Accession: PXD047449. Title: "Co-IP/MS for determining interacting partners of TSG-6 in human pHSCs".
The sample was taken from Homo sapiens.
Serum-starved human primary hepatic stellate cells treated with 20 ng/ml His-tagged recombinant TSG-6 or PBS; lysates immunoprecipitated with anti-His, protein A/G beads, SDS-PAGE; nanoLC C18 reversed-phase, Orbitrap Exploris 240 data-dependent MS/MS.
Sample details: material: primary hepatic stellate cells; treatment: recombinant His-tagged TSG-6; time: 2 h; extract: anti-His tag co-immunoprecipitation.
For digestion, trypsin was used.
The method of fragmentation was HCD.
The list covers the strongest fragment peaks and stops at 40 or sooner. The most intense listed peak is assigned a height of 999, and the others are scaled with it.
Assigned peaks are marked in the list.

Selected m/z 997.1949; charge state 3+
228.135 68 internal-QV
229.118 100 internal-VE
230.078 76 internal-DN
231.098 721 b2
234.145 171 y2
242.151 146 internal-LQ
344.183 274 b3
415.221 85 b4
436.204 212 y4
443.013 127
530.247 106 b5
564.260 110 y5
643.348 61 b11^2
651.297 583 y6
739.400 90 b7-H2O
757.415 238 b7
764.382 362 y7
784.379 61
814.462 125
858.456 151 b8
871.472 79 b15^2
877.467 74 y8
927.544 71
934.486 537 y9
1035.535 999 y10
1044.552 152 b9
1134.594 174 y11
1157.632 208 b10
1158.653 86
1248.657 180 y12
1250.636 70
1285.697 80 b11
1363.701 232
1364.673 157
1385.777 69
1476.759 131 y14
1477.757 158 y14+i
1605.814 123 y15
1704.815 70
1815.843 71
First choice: TELADKVTK[Carboxymethyl]LQVELDNVTGLLSQSDSK
Match confidence: more likely than not, 75%
Runners-up: -
Measured neutral mass: 2988.563 Da